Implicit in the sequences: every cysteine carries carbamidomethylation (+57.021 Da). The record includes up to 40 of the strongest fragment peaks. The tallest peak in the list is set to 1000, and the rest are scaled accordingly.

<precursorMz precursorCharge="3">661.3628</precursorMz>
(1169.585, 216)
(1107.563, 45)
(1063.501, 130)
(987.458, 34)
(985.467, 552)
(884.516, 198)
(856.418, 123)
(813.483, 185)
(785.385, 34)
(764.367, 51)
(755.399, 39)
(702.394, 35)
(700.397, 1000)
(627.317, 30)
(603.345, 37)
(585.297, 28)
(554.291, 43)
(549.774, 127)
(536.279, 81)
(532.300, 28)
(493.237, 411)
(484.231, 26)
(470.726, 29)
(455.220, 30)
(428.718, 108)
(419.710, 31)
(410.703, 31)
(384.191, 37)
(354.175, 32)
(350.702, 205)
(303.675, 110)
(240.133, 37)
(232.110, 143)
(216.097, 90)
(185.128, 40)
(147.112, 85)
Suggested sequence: TGRNPTTGAEIAIPAANTVK
How sure: confident
Calculated monoisotopic mass: 1981.0593 Da
Mass error: +3.7 ppm
Share of listed intensity explained: 83%
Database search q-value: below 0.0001
Stretches of unproven order: T1-T6, T7-G8, A15-V19
Fragment matches:
147.11 → y1
185.13 → internal IA
216.10 → internal NT
240.13 → internal PAA
350.70 → y7^2
354.18 → internal PAAN
384.19 → b8-18^2
419.71 → b9-18^2
428.72 → b9^2
455.22 → internal PAANT
484.23 → b10-18^2
493.24 → b10^2
549.77 → b11^2
554.29 → internal PAANTV
585.30 → b12^2
603.35 → y6
627.32 → b6
700.40 → y7
785.39 → b8
813.48 → y8
856.42 → b9
884.52 → y9
985.47 → b10
1169.59 → b12

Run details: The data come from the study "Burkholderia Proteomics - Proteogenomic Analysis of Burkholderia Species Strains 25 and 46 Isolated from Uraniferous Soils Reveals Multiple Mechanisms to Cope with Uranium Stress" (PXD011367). Sample organism: Burkholderia sp. H5.7(2011). Enzyme used for proteolysis: trypsin. Tandem mass spectra were obtained on Q Exactive.